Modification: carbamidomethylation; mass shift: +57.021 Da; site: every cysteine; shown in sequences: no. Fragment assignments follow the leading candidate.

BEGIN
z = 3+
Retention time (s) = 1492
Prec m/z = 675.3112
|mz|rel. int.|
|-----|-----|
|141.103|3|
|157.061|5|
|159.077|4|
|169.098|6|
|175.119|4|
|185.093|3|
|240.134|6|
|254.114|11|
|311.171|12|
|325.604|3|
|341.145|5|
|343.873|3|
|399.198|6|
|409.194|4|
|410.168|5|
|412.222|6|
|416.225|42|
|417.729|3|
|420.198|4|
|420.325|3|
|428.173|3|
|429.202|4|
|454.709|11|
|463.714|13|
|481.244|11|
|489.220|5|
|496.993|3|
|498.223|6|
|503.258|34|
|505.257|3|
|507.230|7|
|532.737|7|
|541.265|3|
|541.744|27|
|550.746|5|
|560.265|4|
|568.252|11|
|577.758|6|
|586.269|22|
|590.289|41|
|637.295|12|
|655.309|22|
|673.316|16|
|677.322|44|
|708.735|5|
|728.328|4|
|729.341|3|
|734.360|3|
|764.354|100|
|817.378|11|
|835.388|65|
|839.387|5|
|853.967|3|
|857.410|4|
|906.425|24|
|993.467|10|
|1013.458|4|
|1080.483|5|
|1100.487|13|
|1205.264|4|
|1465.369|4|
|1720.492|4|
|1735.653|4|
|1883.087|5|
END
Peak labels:
175.119	y1
416.225	y4
503.258	y5
590.289	y6
677.322	y7
764.354	y8
835.388	y9
906.425	y10
993.467	y11
1080.483	y12
169.098	b2
240.134	b3
311.171	b4
412.222	b5
673.316	b8
857.410	b10
399.198	y4-NH3
817.378	y9-H2O
409.194	y9-H2O²⁺
481.244	b6-H2O
655.309	b8-H2O
839.387	b10-H2O
1013.458	b12-H2O
1100.487	b13-H2O
141.103	a2
159.077	internal-SA
185.093	internal-SP
Candidate: PAAATSSSPSSSSAASSSSPGSR - very strong, 99%
Modified residues: none; Monoisotopic mass: 2022.9090 Da; Precursor mass error: +1.4 ppm; Explained intensity: 68%; Backbone bonds with an ion: 16 of 22; Taxon: Homo sapiens; Observed mass: 2022.912 Da; Order not shown by the fragments: P1-A2, P9-S10, P20-S22

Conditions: This sample is of Homo sapiens origin. Method used for fragmentation: HCD.